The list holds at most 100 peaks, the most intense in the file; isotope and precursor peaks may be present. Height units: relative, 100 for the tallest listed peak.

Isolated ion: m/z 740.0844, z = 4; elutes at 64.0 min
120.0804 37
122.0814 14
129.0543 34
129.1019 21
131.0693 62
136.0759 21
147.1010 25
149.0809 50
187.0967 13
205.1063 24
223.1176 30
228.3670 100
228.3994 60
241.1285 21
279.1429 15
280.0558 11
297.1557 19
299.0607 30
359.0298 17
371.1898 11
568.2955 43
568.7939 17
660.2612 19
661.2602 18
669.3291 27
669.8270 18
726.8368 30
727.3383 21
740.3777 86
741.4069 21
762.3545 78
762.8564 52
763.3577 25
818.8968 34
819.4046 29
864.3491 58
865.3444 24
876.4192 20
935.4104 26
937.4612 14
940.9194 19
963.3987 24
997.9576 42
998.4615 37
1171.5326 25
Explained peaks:
* 762.35 = y14 2+
* 864.35 = b8
* 762.86 = y14 2+ M+1
* 568.30 = y10 2+
* 997.96 = y18 2+
* 120.08 = imm(F)
* 998.46 = y18 2+ M+1
* 818.90 = y15 2+
* 726.84 = y13 2+
* 819.40 = y15 2+ M+1
* 669.33 = y12 2+
* 763.36 = y14 2+ M+2
* 963.40 = b9
* 136.08 = imm(Y)
* 727.34 = y13 2+ M+1
* 876.42 = y16 2+
* 940.92 = y17 2+
* 660.26 = b6
* 669.83 = y12 2+ M+1
* 568.79 = y10 2+ M+1
Proposed sequence: GDRSEDFGVNEDLADSDARALYEAGER
Estimated confidence: highly likely, 90%
Could also be: none close
PTMs: none
Molecular formula: C121H185N37O50
Explained intensity: 46%
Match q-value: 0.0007
Protein match: Annexin A1 (ANXA1, P04083)
Residues: 186-212
Measured neutral mass: 2956.308 Da
Stretches of unproven order: G1-D6, F7-G8, S16-D17, A18-R27

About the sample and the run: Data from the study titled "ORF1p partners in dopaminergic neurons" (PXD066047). Species listed for the study: Homo sapiens and Mus musculus. Experimental condition: material: differentiated dopaminergic neurons. Digestion protease: trypsin. Spectra were recorded on Orbitrap Exploris 480 using HCD fragmentation.